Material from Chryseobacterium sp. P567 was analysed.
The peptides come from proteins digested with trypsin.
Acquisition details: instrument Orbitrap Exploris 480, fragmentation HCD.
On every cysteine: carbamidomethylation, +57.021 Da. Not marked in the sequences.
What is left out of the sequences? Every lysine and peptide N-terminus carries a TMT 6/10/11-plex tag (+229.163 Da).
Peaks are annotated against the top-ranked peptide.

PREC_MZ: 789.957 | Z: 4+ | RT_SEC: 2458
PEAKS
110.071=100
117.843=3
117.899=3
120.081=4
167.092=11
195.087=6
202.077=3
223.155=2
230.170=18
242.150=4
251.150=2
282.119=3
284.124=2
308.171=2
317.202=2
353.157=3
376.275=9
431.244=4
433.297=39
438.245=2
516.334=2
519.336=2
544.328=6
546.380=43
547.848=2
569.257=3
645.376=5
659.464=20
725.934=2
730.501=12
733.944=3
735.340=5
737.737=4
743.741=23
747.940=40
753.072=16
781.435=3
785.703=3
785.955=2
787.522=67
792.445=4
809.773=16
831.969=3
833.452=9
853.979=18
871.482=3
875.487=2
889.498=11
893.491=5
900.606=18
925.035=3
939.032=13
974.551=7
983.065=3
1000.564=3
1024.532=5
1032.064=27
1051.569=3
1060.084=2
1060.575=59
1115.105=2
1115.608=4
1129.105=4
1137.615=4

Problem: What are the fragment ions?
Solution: y1 +K = 376.275, y2 +G = 433.297, y3 +L = 546.380, y4 +I = 659.464, y5 +A = 730.501, y6 +G = 787.522, y7 +I = 900.606, y8++ +H = 519.336, y9++ +G = 547.848, y13++ = 725.934, y15++ +PD = 831.969, b1 +S = 317.202, b2 +N = 431.244, b3 +I = 544.328, b4 +T = 645.376, b5 +F = 792.445, b6 +T = 893.491, b7 +M = 1024.532, b8 +I = 1137.615, b9++ +K = 747.940, b11++ +PD = 853.979, b12++ +A = 889.498, b13++ +V = 939.032, b14++ +A = 974.551, b15++ +D = 1032.064, b16++ +G = 1060.575, b17++ +H = 1129.105, b17+++ = 753.072, b19+++ +IG = 809.773, b20+++ +A = 833.452, b6-H2O = 875.487, b16-H2O++ = 1051.569, a3 = 516.334, parent-NH3++++ = 785.703, internal-GH-CO = 167.092, internal-GH = 195.087, internal-HI-CO = 223.155, internal-AVA = 242.150, internal-HI = 251.150, internal-PDA = 284.124, internal-GHI = 308.171, internal-PDAVAD = 569.257, Imm-H = 110.071, Imm-F = 120.081, tag ion = 230.170, parent-NH3++++ iso1 = 785.955

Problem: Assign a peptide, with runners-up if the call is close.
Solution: SNITFTMIKPDAVADGHIGAILGK
Reliability: secure

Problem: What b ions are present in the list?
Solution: b1, b2, b3, b4, b5, b6, b7, b8, b9, b11, b12, b13, b14, b15, b16, b17, b19 and b20.

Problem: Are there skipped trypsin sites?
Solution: The peptide contains none.

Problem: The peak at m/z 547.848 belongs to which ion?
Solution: Peak at m/z 547.848, assigned y9++: the last 9 residues (GHIGAILGK), charge 2+.